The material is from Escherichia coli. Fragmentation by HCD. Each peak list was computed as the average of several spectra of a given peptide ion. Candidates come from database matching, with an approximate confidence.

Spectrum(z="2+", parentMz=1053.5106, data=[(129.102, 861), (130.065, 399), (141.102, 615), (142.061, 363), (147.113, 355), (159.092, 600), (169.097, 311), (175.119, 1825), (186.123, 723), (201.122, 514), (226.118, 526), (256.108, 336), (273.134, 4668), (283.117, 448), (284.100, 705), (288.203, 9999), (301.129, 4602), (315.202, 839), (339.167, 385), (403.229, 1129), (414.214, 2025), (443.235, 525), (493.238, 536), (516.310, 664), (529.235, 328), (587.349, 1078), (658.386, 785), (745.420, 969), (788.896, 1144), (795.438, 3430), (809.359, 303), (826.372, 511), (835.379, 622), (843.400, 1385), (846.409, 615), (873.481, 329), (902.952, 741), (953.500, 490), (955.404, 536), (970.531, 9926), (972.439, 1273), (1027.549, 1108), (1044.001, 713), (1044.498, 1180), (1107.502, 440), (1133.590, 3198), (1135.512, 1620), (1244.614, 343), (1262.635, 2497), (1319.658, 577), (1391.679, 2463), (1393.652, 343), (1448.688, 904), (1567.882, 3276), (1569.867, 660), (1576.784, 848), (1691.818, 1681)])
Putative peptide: NWIDK[+58.0055]EEYPQSAAIDLR
Estimated probability: 0.99
Runners-up: none close
Monoisotopic mass: 2105.0065 Da | Matched intensity: 66% | Bonds covered: 15 of 16 | Order taken from the database: N1-W2
Interpreted peaks:
ion	m/z
W immonium	159.092
y1	175.119
int. PQ	226.118
a2	273.134
b2-H2O	283.117
b2-NH3	284.100
y2	288.203
b2	301.129
y3	403.229
b3	414.214
y4	516.310
b4	529.235
y5	587.349
y6	658.386
y7	745.420
b6-H2O	826.372
b14-H2O^2+	843.400
y8	873.481
y9-NH3	953.500
b7-H2O	955.404
y9	970.531
prec-H2O^2+	1044.498
y10	1133.590
y11-H2O	1244.614
y11	1262.635
y12	1391.679